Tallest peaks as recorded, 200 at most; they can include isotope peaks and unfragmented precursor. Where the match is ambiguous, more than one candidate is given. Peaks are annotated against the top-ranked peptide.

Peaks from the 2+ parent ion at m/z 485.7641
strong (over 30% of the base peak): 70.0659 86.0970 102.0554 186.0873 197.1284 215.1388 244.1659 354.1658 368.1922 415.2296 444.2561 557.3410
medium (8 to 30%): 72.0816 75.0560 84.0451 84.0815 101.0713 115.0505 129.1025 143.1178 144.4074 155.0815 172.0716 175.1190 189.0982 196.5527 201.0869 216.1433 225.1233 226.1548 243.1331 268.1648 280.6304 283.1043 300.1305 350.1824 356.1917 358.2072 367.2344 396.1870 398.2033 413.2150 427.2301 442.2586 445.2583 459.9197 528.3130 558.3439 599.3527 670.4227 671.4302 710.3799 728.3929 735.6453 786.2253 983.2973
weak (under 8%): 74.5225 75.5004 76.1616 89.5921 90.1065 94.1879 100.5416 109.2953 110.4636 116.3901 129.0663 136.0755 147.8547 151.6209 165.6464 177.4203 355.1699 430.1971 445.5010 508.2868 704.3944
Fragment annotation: 244.1659 y2, 358.2072 y3, 415.2296 y4, 528.3130 y5, 599.3527 y6, 728.3929 y7, 243.1331 b2, 129.1025 y1-18, 226.1548 y2-18, 398.2033 y4-17, 710.3799 y7-18, 356.1917 y7-17^2+, 225.1233 b2-18, 354.1658 b3-18, 102.0554 a1, 215.1388 a2, 70.0659 immonium P, 84.0451 immonium E-18, 84.0815 immonium K-17, 86.0970 immonium L/I, 216.1433 a2 13C, 355.1699 b3-18 13C
Top candidate: ELEALGNPK
Chance of being right: 99%
Modified residues: none; Theoretical neutral mass: 969.5131 Da; Mass error: +0.6 ppm; Matched intensity: 44%; Backbone bonds with an ion: 6 of 8; Protein match: Isochorismatase domain containing 2 (ISOC2, A0A671WEM9); Location: 91-99; Protein's organism: Sparus aurata
Probable second peptide in the scan: GGGQIIPTAR (2+, m/z 485.28): 115.0505 b2, 172.0716 b3, 175.1190 y1, 300.1305 b4, 413.2150 b5, 444.2561 y4, 557.3410 y5, 670.4227 y6

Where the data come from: Derived from Sparus aurata. Sample details: material: liver; trial: net handling; time: 45 days. Peptides were generated by digestion with trypsin. The mass spectrometer used for acquisition was Q Exactive.